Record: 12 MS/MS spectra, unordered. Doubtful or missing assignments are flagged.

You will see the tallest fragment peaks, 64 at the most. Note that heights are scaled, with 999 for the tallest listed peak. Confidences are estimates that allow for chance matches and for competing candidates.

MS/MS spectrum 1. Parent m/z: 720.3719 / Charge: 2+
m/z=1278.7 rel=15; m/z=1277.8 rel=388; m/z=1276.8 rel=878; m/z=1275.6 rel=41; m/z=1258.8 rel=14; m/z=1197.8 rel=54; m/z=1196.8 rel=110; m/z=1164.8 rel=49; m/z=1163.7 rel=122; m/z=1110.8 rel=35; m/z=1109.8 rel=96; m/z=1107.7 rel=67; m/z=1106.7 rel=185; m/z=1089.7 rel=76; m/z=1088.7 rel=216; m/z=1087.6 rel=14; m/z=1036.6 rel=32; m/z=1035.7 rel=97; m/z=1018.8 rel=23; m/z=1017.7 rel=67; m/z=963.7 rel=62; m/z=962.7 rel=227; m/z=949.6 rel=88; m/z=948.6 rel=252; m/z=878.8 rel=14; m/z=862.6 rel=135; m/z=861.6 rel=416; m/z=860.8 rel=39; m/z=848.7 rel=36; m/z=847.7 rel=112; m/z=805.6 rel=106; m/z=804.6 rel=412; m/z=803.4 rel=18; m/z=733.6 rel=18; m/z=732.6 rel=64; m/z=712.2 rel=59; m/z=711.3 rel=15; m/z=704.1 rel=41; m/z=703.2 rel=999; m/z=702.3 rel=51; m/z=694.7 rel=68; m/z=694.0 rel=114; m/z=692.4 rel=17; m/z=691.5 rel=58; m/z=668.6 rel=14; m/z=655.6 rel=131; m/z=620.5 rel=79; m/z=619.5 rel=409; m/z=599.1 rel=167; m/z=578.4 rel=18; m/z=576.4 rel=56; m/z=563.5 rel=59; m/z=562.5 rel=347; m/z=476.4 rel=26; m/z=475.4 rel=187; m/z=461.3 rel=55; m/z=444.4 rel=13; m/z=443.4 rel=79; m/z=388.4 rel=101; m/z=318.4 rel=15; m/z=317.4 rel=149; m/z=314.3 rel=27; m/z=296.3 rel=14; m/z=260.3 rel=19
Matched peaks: -
Matches: no confident match

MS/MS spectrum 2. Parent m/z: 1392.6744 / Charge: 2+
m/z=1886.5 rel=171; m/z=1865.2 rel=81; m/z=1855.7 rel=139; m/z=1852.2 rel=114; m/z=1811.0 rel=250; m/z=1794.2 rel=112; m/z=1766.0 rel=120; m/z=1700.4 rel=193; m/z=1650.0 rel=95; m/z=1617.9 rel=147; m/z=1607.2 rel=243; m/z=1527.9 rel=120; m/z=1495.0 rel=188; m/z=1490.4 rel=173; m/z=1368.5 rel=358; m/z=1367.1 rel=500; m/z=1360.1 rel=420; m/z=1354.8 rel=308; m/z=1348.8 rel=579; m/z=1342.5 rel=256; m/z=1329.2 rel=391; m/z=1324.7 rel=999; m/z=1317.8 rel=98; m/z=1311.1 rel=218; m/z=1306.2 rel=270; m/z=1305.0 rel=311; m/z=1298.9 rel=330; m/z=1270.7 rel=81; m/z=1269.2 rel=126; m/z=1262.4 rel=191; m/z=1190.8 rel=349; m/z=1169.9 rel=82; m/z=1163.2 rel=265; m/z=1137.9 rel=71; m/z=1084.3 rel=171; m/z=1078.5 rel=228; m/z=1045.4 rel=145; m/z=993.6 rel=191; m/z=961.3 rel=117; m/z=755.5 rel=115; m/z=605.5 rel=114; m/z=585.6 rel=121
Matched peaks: -
Matches: unassigned

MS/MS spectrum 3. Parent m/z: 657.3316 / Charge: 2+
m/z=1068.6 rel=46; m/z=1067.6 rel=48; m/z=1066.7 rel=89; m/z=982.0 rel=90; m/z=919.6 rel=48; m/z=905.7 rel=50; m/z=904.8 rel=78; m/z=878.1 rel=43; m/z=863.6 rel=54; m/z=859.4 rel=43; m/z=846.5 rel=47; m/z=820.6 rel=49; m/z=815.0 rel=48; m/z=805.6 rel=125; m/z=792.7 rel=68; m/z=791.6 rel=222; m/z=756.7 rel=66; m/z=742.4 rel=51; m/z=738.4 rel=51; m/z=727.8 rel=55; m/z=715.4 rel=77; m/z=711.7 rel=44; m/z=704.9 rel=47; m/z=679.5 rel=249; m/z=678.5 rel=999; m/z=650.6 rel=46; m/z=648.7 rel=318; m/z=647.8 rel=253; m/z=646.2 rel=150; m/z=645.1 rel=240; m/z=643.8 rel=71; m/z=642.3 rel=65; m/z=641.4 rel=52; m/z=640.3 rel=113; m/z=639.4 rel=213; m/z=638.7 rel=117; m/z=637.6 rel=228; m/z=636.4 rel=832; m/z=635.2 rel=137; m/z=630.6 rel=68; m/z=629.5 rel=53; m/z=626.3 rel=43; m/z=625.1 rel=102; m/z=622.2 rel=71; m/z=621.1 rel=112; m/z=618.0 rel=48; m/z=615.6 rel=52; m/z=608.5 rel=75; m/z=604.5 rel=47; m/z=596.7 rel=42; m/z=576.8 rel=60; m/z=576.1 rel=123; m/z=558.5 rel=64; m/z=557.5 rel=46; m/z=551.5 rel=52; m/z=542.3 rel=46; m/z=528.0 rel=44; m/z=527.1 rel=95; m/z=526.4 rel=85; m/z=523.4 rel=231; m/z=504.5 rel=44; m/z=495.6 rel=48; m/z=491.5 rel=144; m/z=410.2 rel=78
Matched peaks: y5 = 678.5, y6 = 791.6, y8++ = 526.4, b3 = 410.2, b4 = 523.4, b5 = 636.4, precursor-H2O++ = 648.7, b5 iso1 = 637.6, y5 iso1 = 679.5, y6 iso1 = 792.7
Matches:
- DFFLIPENYR (confidence 0.45)

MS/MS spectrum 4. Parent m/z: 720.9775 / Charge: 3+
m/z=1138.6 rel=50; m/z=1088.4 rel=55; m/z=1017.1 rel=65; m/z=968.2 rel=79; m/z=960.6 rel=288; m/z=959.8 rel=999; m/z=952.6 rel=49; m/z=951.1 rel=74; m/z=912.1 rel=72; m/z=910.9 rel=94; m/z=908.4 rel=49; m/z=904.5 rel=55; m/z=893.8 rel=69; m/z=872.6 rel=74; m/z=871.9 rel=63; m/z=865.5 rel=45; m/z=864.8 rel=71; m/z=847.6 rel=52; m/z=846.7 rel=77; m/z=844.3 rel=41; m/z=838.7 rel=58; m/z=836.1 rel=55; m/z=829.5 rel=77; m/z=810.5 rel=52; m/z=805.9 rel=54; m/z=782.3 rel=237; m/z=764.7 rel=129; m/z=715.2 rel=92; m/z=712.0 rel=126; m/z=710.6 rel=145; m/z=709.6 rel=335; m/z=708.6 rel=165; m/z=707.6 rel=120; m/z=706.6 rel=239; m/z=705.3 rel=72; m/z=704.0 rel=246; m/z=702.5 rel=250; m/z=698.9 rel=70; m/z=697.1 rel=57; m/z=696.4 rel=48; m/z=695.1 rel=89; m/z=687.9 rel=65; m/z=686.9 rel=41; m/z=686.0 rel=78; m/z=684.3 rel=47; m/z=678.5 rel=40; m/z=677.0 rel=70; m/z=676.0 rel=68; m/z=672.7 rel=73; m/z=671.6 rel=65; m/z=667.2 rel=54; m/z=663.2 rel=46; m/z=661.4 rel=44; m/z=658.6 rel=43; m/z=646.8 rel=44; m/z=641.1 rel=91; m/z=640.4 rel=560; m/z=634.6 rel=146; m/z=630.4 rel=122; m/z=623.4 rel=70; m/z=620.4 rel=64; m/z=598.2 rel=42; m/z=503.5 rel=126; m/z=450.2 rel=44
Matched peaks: y5 = 661.4, y7 = 904.5, y8++ = 503.5, y13++ = 782.3, y15++ = 910.9, y16++ = 959.8, y16+++ = 640.4, y17++ = 1017.1, precursor-H2O+++ = 715.2
Matches:
- QDPEENQEGETENQEEKK (confidence 0.90)
Stretches of unproven order: N6-E10, E12-N13, Q14-K18

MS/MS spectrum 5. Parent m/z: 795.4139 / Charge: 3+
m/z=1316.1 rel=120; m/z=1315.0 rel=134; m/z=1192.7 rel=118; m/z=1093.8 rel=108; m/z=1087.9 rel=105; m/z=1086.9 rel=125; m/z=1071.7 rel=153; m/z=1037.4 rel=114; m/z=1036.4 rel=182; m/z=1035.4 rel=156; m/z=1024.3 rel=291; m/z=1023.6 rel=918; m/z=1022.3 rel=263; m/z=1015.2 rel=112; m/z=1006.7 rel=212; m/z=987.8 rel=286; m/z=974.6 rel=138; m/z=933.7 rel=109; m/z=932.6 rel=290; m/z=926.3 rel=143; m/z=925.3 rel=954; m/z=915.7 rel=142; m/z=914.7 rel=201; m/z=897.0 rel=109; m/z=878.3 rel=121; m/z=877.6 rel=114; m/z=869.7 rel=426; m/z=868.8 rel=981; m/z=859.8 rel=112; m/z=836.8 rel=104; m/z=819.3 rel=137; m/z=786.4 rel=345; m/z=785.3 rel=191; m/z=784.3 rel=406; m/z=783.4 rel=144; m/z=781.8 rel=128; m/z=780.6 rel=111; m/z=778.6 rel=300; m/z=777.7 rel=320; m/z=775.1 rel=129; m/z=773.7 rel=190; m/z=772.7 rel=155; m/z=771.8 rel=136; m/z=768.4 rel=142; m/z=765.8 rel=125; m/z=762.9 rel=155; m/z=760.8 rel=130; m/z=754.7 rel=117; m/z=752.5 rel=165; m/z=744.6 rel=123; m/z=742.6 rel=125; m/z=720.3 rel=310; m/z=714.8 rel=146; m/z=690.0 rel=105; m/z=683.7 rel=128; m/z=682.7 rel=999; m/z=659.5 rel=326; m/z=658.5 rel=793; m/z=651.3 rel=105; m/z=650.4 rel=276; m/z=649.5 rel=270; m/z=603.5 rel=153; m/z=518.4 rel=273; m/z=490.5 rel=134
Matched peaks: -
Matches: unidentified

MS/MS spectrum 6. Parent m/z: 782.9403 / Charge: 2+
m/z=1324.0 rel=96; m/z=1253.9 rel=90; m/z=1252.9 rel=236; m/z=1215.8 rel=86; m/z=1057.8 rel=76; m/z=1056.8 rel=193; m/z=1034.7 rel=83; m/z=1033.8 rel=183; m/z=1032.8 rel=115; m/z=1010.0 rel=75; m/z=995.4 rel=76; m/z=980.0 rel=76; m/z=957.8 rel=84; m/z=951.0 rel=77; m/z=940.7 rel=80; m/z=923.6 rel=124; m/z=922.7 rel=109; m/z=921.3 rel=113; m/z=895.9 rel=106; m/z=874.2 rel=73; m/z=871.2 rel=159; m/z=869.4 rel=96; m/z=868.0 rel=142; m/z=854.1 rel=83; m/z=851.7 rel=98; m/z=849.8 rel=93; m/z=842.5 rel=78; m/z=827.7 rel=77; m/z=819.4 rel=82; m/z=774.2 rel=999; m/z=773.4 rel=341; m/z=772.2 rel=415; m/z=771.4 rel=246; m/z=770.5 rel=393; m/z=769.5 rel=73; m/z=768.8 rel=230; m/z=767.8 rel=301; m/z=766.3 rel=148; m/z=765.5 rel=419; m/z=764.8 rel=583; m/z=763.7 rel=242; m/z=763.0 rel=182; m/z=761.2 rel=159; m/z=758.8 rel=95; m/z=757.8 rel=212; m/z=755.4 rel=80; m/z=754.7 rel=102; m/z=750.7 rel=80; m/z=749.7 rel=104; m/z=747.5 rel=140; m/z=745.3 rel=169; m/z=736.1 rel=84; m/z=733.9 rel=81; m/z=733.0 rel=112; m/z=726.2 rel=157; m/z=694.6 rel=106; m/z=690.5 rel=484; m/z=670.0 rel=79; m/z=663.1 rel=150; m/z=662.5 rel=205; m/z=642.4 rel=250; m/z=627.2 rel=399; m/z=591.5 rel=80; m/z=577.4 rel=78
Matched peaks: y6 = 642.4, y7 = 770.5, y12++ = 627.2, y13++ = 662.5, b7 = 694.6, b9 = 923.6, precursor-H2O++ = 774.2, y7 iso1 = 771.4
Matches:
- QIAPVGQTQPPSTLK (confidence 0.25)

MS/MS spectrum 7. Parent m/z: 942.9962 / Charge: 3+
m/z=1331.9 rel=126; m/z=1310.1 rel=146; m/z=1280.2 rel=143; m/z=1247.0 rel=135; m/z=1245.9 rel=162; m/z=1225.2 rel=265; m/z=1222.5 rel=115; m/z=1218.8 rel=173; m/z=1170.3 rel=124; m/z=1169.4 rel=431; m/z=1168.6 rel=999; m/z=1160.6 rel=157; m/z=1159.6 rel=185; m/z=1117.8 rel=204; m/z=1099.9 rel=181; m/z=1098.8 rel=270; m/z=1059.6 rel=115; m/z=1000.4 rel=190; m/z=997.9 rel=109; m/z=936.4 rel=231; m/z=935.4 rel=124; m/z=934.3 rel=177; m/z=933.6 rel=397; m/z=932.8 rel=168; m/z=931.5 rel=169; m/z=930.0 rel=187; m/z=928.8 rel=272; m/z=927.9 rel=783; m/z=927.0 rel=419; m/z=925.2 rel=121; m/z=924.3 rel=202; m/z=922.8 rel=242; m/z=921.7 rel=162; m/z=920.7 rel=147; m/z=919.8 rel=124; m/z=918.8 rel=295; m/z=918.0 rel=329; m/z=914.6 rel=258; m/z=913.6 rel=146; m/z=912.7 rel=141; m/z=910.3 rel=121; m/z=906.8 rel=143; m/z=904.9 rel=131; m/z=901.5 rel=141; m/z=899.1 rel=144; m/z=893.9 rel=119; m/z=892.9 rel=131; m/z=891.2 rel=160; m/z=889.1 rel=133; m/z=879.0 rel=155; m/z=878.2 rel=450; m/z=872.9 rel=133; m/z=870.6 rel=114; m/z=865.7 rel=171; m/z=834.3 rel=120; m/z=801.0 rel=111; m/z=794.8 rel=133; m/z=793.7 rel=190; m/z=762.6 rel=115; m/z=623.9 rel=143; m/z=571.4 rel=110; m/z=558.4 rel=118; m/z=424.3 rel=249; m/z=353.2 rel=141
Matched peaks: -
Matches: unidentified

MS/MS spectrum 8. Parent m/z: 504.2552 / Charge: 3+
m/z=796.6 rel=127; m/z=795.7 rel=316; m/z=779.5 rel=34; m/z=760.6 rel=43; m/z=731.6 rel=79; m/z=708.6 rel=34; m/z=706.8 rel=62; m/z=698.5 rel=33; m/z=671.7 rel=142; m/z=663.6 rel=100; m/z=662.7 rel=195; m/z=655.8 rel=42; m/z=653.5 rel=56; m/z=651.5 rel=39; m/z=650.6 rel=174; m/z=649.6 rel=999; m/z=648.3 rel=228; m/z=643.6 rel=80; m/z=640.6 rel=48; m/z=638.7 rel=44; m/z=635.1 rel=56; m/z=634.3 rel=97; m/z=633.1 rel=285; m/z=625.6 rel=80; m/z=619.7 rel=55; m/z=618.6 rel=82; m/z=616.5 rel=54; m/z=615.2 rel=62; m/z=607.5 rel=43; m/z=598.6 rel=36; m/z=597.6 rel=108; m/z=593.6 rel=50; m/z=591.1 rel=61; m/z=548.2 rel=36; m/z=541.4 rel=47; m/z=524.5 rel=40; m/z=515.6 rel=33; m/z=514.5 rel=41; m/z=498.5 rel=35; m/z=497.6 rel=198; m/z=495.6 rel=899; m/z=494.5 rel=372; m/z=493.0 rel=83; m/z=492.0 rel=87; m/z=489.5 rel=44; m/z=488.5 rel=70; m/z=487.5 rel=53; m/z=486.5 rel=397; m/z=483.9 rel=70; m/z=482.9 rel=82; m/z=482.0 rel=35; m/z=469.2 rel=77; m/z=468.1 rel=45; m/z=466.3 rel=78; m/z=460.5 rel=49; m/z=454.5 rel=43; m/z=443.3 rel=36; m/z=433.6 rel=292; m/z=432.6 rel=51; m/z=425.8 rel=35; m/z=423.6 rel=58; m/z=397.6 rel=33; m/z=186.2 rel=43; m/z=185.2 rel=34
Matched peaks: -
Matches: unknown

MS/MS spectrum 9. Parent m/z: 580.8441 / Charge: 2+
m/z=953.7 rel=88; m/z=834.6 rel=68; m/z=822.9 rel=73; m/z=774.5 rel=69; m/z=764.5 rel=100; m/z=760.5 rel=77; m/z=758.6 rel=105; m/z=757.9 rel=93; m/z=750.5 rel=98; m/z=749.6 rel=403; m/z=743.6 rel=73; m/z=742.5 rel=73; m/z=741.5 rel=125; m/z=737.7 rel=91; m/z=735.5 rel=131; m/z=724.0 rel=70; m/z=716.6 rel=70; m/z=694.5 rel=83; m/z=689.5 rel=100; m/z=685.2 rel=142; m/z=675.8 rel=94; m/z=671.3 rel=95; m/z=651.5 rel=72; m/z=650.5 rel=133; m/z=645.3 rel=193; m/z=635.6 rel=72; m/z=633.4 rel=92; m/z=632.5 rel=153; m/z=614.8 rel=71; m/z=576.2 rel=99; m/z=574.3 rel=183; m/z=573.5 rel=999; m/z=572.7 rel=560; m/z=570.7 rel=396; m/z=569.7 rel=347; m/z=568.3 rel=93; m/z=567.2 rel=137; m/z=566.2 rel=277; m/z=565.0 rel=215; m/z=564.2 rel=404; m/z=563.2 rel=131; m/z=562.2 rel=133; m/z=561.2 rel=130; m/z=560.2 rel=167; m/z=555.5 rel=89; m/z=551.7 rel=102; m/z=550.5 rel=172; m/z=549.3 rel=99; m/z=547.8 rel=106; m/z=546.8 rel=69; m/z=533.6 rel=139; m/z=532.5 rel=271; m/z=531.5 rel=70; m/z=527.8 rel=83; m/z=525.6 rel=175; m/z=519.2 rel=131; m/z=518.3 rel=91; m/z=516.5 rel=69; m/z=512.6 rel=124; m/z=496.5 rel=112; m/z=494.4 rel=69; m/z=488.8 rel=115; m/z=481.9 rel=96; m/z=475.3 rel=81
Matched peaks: -
Matches: unassigned

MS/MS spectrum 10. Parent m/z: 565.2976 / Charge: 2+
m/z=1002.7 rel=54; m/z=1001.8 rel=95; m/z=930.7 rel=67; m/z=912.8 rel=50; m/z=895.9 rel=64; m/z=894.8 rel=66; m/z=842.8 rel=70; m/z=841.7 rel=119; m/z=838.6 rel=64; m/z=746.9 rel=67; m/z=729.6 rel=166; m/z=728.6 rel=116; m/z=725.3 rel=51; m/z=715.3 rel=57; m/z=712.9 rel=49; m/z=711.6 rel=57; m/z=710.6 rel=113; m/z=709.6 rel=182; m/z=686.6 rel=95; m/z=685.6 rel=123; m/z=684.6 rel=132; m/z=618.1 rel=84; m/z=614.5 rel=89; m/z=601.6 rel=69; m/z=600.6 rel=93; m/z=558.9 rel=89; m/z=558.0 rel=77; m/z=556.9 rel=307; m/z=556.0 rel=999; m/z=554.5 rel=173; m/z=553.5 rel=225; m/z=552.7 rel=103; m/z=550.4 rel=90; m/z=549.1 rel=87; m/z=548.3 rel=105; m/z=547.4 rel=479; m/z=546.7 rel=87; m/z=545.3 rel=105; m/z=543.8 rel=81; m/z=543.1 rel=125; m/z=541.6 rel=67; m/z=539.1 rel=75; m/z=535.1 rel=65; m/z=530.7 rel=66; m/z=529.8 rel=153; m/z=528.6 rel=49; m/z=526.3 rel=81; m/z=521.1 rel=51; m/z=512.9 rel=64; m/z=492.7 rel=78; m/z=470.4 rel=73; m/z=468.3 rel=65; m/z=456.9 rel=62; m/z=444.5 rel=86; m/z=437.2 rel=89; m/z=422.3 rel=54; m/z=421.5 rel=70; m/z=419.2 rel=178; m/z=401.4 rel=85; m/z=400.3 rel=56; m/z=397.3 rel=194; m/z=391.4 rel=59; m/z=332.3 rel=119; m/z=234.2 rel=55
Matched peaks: -
Matches: unknown

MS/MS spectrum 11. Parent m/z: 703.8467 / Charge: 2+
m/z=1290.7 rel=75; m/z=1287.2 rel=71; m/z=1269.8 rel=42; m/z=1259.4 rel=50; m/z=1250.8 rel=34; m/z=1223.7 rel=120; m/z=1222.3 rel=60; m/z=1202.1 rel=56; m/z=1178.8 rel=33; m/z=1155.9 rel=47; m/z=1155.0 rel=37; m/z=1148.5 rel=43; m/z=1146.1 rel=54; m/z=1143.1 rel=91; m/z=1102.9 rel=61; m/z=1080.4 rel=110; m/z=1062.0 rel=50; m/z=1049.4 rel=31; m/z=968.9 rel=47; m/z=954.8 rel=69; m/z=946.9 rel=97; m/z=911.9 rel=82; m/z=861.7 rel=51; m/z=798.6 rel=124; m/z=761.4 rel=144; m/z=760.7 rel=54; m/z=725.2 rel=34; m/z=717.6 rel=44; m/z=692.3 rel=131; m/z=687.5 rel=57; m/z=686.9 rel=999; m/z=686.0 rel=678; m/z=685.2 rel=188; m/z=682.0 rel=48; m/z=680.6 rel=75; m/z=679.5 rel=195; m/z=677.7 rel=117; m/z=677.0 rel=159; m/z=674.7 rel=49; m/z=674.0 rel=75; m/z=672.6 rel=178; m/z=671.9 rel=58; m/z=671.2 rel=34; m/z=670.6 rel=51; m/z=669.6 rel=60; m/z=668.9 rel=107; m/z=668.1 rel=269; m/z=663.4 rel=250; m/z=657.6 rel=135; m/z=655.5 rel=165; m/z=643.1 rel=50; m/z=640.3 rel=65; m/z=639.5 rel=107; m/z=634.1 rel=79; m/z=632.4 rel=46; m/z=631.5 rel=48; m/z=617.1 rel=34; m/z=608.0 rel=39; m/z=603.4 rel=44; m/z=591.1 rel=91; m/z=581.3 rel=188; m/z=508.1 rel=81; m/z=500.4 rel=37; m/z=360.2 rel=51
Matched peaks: -
Matches: unidentified

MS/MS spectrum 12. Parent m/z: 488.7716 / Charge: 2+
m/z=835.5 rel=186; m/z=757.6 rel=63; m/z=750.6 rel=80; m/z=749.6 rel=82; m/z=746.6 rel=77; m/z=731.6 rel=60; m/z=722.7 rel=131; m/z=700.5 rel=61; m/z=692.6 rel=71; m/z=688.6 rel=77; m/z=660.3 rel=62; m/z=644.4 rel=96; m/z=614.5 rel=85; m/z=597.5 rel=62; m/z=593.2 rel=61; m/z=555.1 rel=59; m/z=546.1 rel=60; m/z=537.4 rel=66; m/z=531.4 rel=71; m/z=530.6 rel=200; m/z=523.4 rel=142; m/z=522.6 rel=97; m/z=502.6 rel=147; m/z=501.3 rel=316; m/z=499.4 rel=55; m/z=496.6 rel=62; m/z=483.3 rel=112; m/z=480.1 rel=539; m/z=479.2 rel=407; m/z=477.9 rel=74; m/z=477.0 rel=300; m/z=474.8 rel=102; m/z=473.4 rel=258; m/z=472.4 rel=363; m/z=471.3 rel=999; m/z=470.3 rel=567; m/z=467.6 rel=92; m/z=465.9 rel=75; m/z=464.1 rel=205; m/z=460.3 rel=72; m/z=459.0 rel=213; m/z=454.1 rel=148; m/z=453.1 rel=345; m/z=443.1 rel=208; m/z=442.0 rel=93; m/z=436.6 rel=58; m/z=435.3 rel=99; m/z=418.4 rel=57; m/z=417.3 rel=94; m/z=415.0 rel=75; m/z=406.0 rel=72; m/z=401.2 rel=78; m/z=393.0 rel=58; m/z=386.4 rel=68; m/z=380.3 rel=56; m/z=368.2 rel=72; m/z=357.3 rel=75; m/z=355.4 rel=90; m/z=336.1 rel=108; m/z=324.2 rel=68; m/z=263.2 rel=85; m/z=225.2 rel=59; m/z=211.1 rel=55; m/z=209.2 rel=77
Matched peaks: -
Matches: unassigned

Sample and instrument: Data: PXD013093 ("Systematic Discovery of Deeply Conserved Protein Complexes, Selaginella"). Sample from Selaginella moellendorffii. Proteolytic enzyme: trypsin. Mass spectrometer used: Orbitrap Fusion Lumos. MS2 resolution: low (0.5 m/z tolerance).